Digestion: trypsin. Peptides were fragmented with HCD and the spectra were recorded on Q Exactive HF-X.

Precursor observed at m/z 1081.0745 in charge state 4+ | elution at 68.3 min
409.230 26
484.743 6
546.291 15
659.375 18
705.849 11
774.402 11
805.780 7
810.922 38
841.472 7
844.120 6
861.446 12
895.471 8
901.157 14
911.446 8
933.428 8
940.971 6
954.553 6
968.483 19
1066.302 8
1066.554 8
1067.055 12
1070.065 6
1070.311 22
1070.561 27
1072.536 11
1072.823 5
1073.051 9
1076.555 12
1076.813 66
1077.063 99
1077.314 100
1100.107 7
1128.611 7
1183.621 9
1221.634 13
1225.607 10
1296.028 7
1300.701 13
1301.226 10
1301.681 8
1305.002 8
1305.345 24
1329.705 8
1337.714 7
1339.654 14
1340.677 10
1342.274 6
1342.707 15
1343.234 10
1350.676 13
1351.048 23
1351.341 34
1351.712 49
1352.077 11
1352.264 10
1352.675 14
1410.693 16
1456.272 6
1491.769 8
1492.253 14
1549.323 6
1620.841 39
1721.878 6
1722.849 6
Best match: RDTLLLELKRTPPAGVFYQGWSATPIANGSLGHDIHHPR [90%]
PTMs: none
Precursor error: +0.5 ppm
Share of listed intensity explained: 63%
Bond coverage: 16 of 38
Order not fixed by the main ion series: R1-E7, K9-T11, P12-Q19, W21-A23, P25-I26, G29-L31, H37-R39
Assigned peaks: 409.230 y3, 546.291 y4, 659.375 y5, 774.402 y6, 911.446 y7, 968.483 y8, 484.743 y8 2+, 1225.607 y11, 1339.654 y12, 1410.693 y13, 705.849 y13 2+, 1620.841 y15, 810.922 y15 2+, 1721.878 y16, 861.446 y16 2+, 1491.769 y28 2+, 841.472 b7, 954.553 b8, 1100.107 b19 2+, 1128.611 b20 2+, 1300.701 b23 2+, 901.157 b24 3+, 1456.272 b26 2+, 1221.634 b34 3+, 1305.002 b36 3+, 1350.676 y25-NH3 2+, 1342.707 b24-NH3 2+, 1076.555 parent-H2O 4+, 1076.813 parent-NH3 4+, 1077.063 parent-NH3 4+ iso1, 1077.314 parent-NH3 4+ iso2, 1305.345 b36 3+ iso1